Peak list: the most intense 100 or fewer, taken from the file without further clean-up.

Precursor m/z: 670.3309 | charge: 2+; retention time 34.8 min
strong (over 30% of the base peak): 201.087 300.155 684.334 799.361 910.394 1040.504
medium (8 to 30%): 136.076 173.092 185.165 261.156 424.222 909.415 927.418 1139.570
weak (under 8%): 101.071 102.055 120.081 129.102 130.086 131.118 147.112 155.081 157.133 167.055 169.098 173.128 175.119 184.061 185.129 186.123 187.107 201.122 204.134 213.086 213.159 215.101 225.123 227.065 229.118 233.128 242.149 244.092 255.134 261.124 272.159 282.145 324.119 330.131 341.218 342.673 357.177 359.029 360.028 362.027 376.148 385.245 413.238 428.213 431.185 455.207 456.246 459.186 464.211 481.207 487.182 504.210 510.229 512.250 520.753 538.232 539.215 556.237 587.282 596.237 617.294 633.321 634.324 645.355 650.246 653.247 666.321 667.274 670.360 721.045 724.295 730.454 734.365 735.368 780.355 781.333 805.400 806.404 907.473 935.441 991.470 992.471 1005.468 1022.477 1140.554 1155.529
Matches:
1. AEVIQDPYYGGK (confidence 99%)
Modified residues: none | Bonds covered: 10 of 11 | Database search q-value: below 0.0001 | Organism: Sordaria macrospora
Labelled peaks: 101.07 immonium Q, 102.06 immonium E, 129.10 y1-H2O+, 130.09 y1-NH3+, 136.08 immonium Y, 147.11 y1+, 173.09 a2+, 185.17 int. VI-CO, 186.12 y2-H2O+, 187.11 y2-NH3+, 201.09 b2+, 201.12 int. EV-CO, 204.13 y2+, 213.09 int. DP, 213.16 int. VI, 229.12 int. EV, 233.13 int. PY-CO, 242.15 int. IQ, 244.09 int. QD, 261.12 int. PY, 261.16 y3+, 272.16 a3+, 282.15 b3-H2O+, 300.16 b3+, 341.22 int. VIQ, 342.67 y6++, 357.18 int. IQD, 376.15 int. DPY, 385.25 a4+, 413.24 b4+, 424.22 y4+, 455.21 y8-H2O++, 456.25 int. VIQD, 464.21 y8++, 481.21 int. PYYG, 504.21 int. QDPY, 520.75 y9++, 538.23 int. PYYGG, 539.22 int. DPYY, 587.28 y5+, 684.33 y6+, 799.36 y7+, 909.42 y8-H2O+, 910.39 y8-NH3+, 927.42 y8+, 1040.50 y9+, 1139.57 y10+

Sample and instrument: Organism: Sordaria macrospora. The sample: strain: R19027 (wild type); genotype: wild type; genome: PRJNA391581; material: mycelium; time: 7 days; medium: BMM liquid medium; method: trypsin digestion, pH 8. Proteins were proteolysed with trypsin.